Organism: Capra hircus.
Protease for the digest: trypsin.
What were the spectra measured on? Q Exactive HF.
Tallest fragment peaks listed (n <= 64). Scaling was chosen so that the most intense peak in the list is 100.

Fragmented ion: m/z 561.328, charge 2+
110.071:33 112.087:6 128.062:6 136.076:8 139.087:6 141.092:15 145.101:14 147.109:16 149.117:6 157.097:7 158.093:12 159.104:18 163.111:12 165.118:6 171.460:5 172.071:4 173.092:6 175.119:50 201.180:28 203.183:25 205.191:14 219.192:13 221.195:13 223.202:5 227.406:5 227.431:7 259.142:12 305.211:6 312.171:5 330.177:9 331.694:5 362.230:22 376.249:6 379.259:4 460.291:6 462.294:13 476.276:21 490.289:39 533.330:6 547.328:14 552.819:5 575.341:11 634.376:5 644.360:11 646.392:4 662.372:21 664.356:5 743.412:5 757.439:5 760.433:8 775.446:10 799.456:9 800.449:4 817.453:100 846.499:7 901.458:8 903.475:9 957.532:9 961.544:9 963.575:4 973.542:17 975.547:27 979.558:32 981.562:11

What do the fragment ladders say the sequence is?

Precursor: m/z 561.328; charge: 2+; neutral mass: 1120.641 Da.

y-ion ladder, read starting at the C-terminus, from H2O plus a proton (19.018):
y1 175.119: +156.101 = R
y ion 460.291: +285.172 = a stretch of undetermined residues
y ion 547.328: +87.037 = S
y ion 646.392: +99.064 = V
y ion 760.433: +114.041 = N
How far from the last y ion to MH+? 361.22 = G with the terminal +304.21

The b ladder begins at 1.007 (a proton) and is read from the N-terminus:
b1 362.230: +361.223 = G with the terminal +304.21
b2 476.276: +114.046 = N
b3 575.341: +99.065 = V
b4 662.372: +87.031 = S
b6 846.499: +184.127 = possibly A + L/I
Last b -> MH+ - H2O (whole peptide): 257.14 = possibly R + T

Given the precursor mass, the b ion at 846.499 and the y ion at 175.119 break bonds that are 101.04 apart: T

The steps fix [iTRAQ8plex]-GNVS[184.127 Da]TR, where a mass stands for residues that they leave open.

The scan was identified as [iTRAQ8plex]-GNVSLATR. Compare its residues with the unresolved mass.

184.127: LA, 184.121 by calculation
Peptide mass: 1120.651 Da (calculated).

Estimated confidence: 99%
Peak labels:
Imm-R-NH3 112.09
y1-NH3 158.09
y1 175.12
y2-NH3 259.14
whole tag 305.21
y3-NH3 330.18
b1 362.23
y4 460.29
b2 476.28
y5 547.33
p-NH3²⁺ 552.82
b3 575.34
b4-H2O 644.36
y6 646.39
b4 662.37
y7-NH3 743.41
b5-H2O 757.44
y7 760.43
b6 846.50